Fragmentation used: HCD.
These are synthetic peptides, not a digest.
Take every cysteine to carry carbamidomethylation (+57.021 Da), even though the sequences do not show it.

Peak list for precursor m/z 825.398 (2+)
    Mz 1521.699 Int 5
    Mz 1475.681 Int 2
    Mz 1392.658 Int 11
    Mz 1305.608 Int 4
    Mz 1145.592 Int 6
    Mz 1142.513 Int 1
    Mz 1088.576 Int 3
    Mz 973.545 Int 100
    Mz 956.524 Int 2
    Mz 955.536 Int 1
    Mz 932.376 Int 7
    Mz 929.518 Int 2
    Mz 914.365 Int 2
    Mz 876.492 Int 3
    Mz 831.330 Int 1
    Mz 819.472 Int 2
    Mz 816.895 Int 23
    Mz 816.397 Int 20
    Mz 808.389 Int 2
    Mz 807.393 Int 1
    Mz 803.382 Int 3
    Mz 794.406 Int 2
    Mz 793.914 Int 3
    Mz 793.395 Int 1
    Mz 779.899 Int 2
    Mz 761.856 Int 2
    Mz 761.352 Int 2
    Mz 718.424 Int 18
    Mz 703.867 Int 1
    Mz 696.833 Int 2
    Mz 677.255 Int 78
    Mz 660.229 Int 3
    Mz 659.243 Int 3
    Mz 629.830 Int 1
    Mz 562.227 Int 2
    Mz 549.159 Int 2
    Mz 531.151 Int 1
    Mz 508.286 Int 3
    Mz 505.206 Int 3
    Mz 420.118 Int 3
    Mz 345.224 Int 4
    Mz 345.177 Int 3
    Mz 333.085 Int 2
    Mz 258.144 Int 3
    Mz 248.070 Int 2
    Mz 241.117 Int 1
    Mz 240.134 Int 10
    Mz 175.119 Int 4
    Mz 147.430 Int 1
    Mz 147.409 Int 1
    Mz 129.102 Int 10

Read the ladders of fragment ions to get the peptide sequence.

For the precursor at m/z 825.398 in charge state 2+, the neutral mass is 1648.781 Da.

The y series goes from the C-terminus, and its starting value is water plus a proton (19.018):
y1 175.119: +156.101 = R
y3 345.224: +170.105 = a gap (could be A + V, or G + L/I, in either order)
y4 508.286: +163.062 = Y
y6 718.424: +210.138 = a gap (could be L/I + P, in either order)
y7 819.472: +101.048 = T
y8 876.492: +57.020 = G
y9 973.545: +97.053 = P
y10 1088.576: +115.031 = D
y11 1145.592: +57.016 = G
y13 1392.658: +247.066 = a gap (could be C(+57.02) + S, in either order)
y14 1521.699: +129.041 = E
Mass difference, last y ion to MH+: 128.09 = K

Stepping through the b ions from the N-terminus, beginning from a proton (1.007):
b2 258.144: +257.137 = a gap (could be E + K, or R + T, in either order)
b3 345.177: +87.033 = S
b4 505.206: +160.029 = C(+57.02)
b5 562.227: +57.021 = G
b6 677.255: +115.028 = D
b8 831.330: +154.075 = a gap (could be G + P, in either order)
b9 932.376: +101.046 = T
b11 1142.513: +210.137 = a gap (could be L/I + P, in either order)
b ion 1475.681: +333.168 = residues left unassigned
Spacing between the final b ion and MH+ minus water: 156.10 = R

Putting the steps together: KESCGDPGT[210.137]Y[170.105]R. This is not a full sequence.

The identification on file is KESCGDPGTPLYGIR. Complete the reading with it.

The gap of 210.137 is PL, calculated 210.137.
The gap of 170.105 is GI, calculated 170.106.
Calculated mass 1648.788 Da; observed 1648.781 Da.

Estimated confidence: firm
Peak assignments: 175.119: y1+; 240.134: b2-H2O+; 241.117: b2-NH3+; 248.070: internal SC; 258.144: b2+; 333.085: internal CGD; 345.177: b3+; 345.224: y3+; 420.118: internal SCGD; 505.206: b4+; 508.286: y4+; 562.227: b5+; 659.243: b6-H2O+; 660.229: b6-NH3+; 677.255: b6+; 696.833: y13++; 718.424: y6+; 761.352: y14++; 761.856: y14++ iso1; 816.397: precursor-H2O++; 816.895: precursor-H2O++ iso1; 819.472: y7+; 831.330: b8+; 876.492: y8+; 914.365: b9-H2O+; 932.376: b9+; 955.536: y9-H2O+; 956.524: y9-NH3+; 973.545: y9+; 1088.576: y10+; 1142.513: b11+; 1145.592: y11+; 1392.658: y13+; 1475.681: b14+; 1521.699: y14+